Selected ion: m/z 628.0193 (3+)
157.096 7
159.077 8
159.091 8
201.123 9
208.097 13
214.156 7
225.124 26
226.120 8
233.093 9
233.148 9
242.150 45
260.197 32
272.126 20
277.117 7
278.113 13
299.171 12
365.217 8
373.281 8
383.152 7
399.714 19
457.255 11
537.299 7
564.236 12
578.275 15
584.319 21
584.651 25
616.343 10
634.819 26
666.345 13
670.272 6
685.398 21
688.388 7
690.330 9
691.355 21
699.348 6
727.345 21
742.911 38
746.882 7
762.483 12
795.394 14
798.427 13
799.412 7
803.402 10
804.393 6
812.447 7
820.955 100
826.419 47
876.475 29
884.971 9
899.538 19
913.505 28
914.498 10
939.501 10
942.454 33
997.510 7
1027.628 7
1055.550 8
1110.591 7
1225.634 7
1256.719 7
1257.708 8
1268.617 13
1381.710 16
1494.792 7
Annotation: 260.197 (y2 +IK); 373.281 (y3 +I); 762.483 (y6 +FEI); 899.538 (y7 +H); 1027.628 (y8 +K); 1256.719 (y10 +ND); 685.398 (y11^2 +I); 742.911 (y12^2 +D); 820.955 (y14^2 +GV); 884.971 (y15^2 +Q); 242.150 (b2 +LQ); 299.171 (b3 +G); 812.447 (y14-NH3^2); 876.475 (y15-NH3^2); 225.124 (b2-NH3); 690.330 (b12-NH3^2); 746.882 (b13-NH3^2); 214.156 (a2); 157.096 (int(GV)); 272.126 (int(GVD)); 277.117 (int(FE))
Best candidate: LQGVDINDKHFEIIIK (0.99)
Mods: none
Chemical formula: C86H140N22O25
Backbone bonds with an ion: 11 of 15
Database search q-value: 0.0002
Species: Aquifex aeolicus
Likely interfering peptide: INNRDNVIFEEATAFK/3 at m/z 627.65, with 365.217 (y3); 537.299 (y5); 666.345 (y6); 727.345 (b6); 795.394 (y7); 826.419 (b7); 939.501 (b8); 942.454 (y8)

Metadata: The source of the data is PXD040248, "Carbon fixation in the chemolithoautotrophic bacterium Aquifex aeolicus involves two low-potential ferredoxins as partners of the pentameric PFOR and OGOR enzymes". This one is from Aquifex aeolicus. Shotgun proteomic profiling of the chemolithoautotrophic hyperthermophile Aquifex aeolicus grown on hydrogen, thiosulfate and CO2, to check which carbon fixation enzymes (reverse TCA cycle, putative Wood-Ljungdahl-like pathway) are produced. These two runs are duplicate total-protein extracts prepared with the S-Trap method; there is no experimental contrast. The sample: strain: VF5; material: cells; medium: SME mineral medium with H2/CO2 and thiosulfate; time: late exponential phase; extract: soluble fraction. Enzyme used for proteolysis: trypsin. MS/MS on Q Exactive, fragmentation by HCD.